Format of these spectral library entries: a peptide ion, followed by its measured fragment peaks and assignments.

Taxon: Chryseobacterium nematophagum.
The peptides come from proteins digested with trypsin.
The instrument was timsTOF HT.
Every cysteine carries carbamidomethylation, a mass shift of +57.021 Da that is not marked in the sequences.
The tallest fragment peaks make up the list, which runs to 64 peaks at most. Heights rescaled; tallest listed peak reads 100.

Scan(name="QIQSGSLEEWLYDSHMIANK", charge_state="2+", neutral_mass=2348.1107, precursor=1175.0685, masses=np.array([2351.159, 2350.185, 2349.121, 2332.102, 2107.971, 2089.978, 1979.926, 1635.749, 1596.125, 1594.753, 1288.545, 1273.640, 1244.661, 1191.610, 1191.577, 1167.650, 1166.102, 1166.057, 1166.048, 1158.527, 1140.195, 1139.309, 1112.535, 1102.025, 1073.013, 1031.509, 1031.251, 1008.445, 987.961, 972.473, 972.449, 955.430, 915.432, 899.416, 825.411, 815.416, 811.097, 808.397, 800.405, 720.343, 713.370, 679.333, 678.359, 673.294, 655.270, 602.290, 584.262, 583.285, 576.322, 567.272, 514.264, 499.256, 496.248, 473.241, 469.174, 352.181, 332.196, 328.543, 261.156]), heights=np.array([18, 14, 100, 48, 5, 3, 6, 1, 1, 4, 1, 1, 1, 2, 2, 1, 1, 19, 2, 1, 1, 2, 1, 1, 1, 1, 1, 2, 1, 1, 2, 1, 5, 1, 1, 1, 1, 1, 5, 1, 1, 1, 1, 1, 1, 1, 1, 3, 1, 1, 2, 1, 1, 1, 1, 1, 1, 2, 1]), ann=["", "", "p", "", "y18", "y18-H2O", "y17", "y13", "", "", "", "", "", "", "y10", "", "", "p-H2O²⁺", "", "b10", "", "", "", "b19²⁺", "", "", "", "", "", "b9", "", "b9-NH3", "y8", "", "b8-H2O", "", "", "", "y7", "", "y6", "", "", "", "", "", "b6-NH3", "b6-H2O", "y5", "", "b5", "", "b5-H2O", "", "", "", "y3", "", "y2"])
Posterior probability: 99%